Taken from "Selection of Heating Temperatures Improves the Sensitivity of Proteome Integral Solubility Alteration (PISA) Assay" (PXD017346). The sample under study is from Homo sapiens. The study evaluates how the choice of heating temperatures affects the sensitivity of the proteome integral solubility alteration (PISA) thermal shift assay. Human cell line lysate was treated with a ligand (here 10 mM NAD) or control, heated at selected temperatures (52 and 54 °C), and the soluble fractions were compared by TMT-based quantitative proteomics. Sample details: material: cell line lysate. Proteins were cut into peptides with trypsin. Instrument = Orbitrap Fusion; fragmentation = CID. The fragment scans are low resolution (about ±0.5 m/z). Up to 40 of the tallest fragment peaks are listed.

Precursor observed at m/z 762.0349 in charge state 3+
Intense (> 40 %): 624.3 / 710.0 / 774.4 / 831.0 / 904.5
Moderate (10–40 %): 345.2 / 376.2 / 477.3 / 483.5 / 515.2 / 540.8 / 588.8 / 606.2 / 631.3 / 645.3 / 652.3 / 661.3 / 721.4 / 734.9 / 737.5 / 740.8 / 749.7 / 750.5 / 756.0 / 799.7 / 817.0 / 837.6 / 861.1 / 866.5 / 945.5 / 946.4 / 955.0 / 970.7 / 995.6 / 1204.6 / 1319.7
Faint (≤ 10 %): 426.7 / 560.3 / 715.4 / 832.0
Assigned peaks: 376.2 (y1 +K[TMT6plex]), 477.3 (y2 +T), 624.3 (y3 +M[Oxidation]), 737.5 (y4 +I), 866.5 (y5 +E), 995.6 (y6 +E), 515.2 (b6²⁺), 588.8 (b7²⁺ +F), 645.3 (b8²⁺ +L), 710.0 (b9²⁺ +E), 774.4 (b10²⁺ +E), 831.0 (b11²⁺ +I), 904.5 (b12²⁺ +M[Oxidation]), 756.0 (parent-H2O³⁺)
Assignment: [TMT6plex]-EEEHDC[Carbamidomethyl]FLEEIM[Oxidation]TK[TMT6plex] - 0.99
PTMs: a TMT 6/10/11-plex tag on the N-terminus, carbamidomethylation on C6, oxidation on M12 and a TMT 6/10/11-plex tag on K14
Molecular formula: C92[13C]8H156N20[15N]2O34S2
Error: +1.0 ppm
Share of listed intensity explained: 56%
Backbone bonds with an ion: 8 of 13
Protein match: Inosine-5'-monophosphate dehydrogenase 2 (IMPDH2, P12268)
Organism: Homo sapiens